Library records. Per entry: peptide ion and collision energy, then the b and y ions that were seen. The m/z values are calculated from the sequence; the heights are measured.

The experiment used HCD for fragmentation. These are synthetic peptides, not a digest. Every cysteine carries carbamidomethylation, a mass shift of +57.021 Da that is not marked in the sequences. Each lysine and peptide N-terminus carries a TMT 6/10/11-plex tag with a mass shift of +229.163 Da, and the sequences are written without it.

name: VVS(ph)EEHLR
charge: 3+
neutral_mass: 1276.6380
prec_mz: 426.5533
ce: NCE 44
mz: [175.119, 213.135, 288.203, 329.239, 425.262, 428.307, 554.305, 683.347]
intensity: [96, 37, 80, 100, 44, 25, 12, 1]
label: ["y(1)", "y(3)^2", "y(2)", "b(1)", "y(3)", "b(2)", "y(4)", "y(5)"]

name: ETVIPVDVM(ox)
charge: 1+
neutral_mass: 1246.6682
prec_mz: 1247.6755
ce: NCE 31
mz: [166.053, 359.213, 460.260, 559.329, 576.270, 672.413, 689.354, 769.466, 868.534, 983.561, 1082.630]
intensity: [3, 8, 17, 71, 12, 100, 2, 4, 9, 26, 6]
label: ["y(1)", "b(1)", "b(2)", "b(3)", "y(5)", "b(4)", "y(6)", "b(5)", "b(6)", "b(7)", "b(8)"]

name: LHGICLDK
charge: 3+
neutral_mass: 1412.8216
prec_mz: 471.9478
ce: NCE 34
mz: [240.660, 269.171, 325.713, 343.254, 376.276, 382.712, 405.728, 480.313, 491.303, 519.784, 537.335, 604.387, 650.419, 764.417, 810.449, 877.501, 934.523]
intensity: [79, 63, 9, 40, 71, 2, 10, 28, 87, 1, 100, 46, 27, 40, 3, 2, 2]
label: ["b(2)^2", "b(3)^2", "b(4)^2", "b(1)", "y(1)", "y(4)^2", "b(5)^2", "b(2)", "y(2)", "b(7)^2", "b(3)", "y(3)", "b(4)", "y(4)", "b(5)", "y(5)", "y(6)"]

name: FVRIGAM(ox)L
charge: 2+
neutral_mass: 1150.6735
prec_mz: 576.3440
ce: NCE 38
mz: [377.239, 437.279, 510.797]
intensity: [50, 50, 100]
label: ["b(1)", "b(6)^2", "b(7)^2"]

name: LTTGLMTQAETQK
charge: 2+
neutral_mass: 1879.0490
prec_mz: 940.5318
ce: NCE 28
mz: [343.254, 376.276, 444.302, 504.334, 545.350, 602.371, 605.382, 715.455, 734.425, 769.408, 805.462, 846.496, 933.520, 947.543, 1034.568, 1075.602, 1146.639, 1165.608, 1275.682, 1278.693, 1335.714, 1436.762, 1504.788, 1537.809]
intensity: [100, 66, 44, 32, 44, 32, 74, 71, 24, 20, 53, 55, 28, 33, 45, 20, 21, 59, 36, 16, 25, 32, 16, 32]
label: ["b(1)", "y(1)", "b(2)", "y(2)", "b(3)", "b(4)", "y(3)", "b(5)", "y(4)", "y(12)^2", "y(5)", "b(6)", "y(6)", "b(7)", "y(7)", "b(8)", "b(9)", "y(8)", "b(10)", "y(9)", "y(10)", "y(11)", "b(12)", "y(12)"]

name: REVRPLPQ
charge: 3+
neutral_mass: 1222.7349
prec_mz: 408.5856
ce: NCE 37
mz: [147.076, 193.639, 244.129, 258.161, 307.695, 357.213, 385.745, 434.272, 490.814, 539.340, 614.382, 709.436, 838.478]
intensity: [45, 25, 100, 20, 11, 7, 20, 27, 32, 5, 7, 11, 7]
label: ["y(1)", "b(1)^2", "y(2)", "b(2)^2", "b(3)^2", "y(3)", "b(4)^2", "b(5)^2", "b(6)^2", "b(7)^2", "b(3)", "y(6)", "y(7)"]

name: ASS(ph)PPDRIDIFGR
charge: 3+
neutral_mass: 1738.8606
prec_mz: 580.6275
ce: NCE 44
mz: [175.119, 232.140, 301.207, 379.209, 388.239, 438.756, 492.293, 544.796, 593.322, 607.320, 720.404]
intensity: [100, 12, 49, 17, 18, 45, 91, 5, 41, 38, 24]
label: ["y(1)", "y(2)", "b(1)", "y(3)", "b(2)", "y(7)^2", "y(4)", "y(9)^2", "y(10)^2", "y(5)", "y(6)"]

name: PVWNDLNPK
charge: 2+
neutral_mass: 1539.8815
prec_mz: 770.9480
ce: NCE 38
mz: [327.223, 376.276, 426.291, 473.328, 587.371, 612.371, 700.456, 726.414, 815.482, 841.441, 929.525, 954.525, 1068.568, 1115.605, 1214.673]
intensity: [3, 17, 39, 100, 13, 10, 15, 6, 4, 29, 6, 7, 16, 7, 1]
label: ["b(1)", "y(1)", "b(2)", "y(2)", "y(3)", "b(3)", "y(4)", "b(4)", "y(5)", "b(5)", "y(6)", "b(6)", "b(7)", "y(7)", "y(8)"]

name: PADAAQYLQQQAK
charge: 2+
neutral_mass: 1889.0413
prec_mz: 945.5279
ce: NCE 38
mz: [327.223, 376.276, 398.260, 447.313, 513.287, 575.371, 584.324, 655.361, 703.430, 782.420, 783.420, 831.489, 944.573, 946.483, 1059.567, 1107.636, 1187.626, 1235.695, 1306.732, 1315.684, 1377.769, 1443.743, 1492.796, 1514.780]
intensity: [2, 46, 18, 34, 100, 21, 27, 25, 18, 1, 35, 13, 9, 24, 13, 7, 8, 4, 3, 4, 6, 2, 1, 1]
label: ["b(1)", "y(1)", "b(2)", "y(2)", "b(3)", "y(3)", "b(4)", "b(5)", "y(4)", "y(12)^2", "b(6)", "y(5)", "y(6)", "b(7)", "b(8)", "y(7)", "b(9)", "y(8)", "y(9)", "b(10)", "y(10)", "b(11)", "y(11)", "b(12)"]

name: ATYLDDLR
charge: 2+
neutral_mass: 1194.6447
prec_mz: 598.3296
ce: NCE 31
mz: [175.119, 288.203, 301.207, 402.255, 403.230, 565.318, 678.402, 793.429, 895.452, 908.456, 1021.540]
intensity: [8, 100, 5, 4, 12, 6, 4, 15, 3, 77, 4]
label: ["y(1)", "y(2)", "b(1)", "b(2)", "y(3)", "b(3)", "b(4)", "b(5)", "y(7)", "b(6)", "b(7)"]

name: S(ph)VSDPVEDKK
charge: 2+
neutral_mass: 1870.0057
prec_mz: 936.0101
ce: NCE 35
mz: [376.276, 397.169, 587.366, 688.395, 698.296, 733.534, 748.376, 848.561, 977.603, 1173.724, 1288.751, 1375.783]
intensity: [38, 13, 72, 4, 24, 70, 5, 15, 13, 100, 9, 9]
label: ["y(1)", "b(1)", "y(6)^2", "y(8)^2", "b(4)", "y(2)", "b(9)^2", "y(3)", "y(4)", "y(6)", "y(7)", "y(8)"]

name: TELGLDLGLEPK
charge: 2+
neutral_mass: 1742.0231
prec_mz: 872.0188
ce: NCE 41
mz: [331.218, 376.276, 460.260, 473.328, 573.345, 602.371, 630.366, 715.455, 743.450, 772.477, 858.477, 885.561, 971.561, 1000.588, 1028.583, 1113.672, 1141.667, 1270.709]
intensity: [22, 19, 53, 100, 17, 8, 24, 8, 8, 6, 37, 4, 6, 2, 13, 3, 4, 3]
label: ["b(1)", "y(1)", "b(2)", "y(2)", "b(3)", "y(3)", "b(4)", "y(4)", "b(5)", "y(5)", "b(6)", "y(6)", "b(7)", "y(7)", "b(8)", "y(8)", "b(9)", "b(10)"]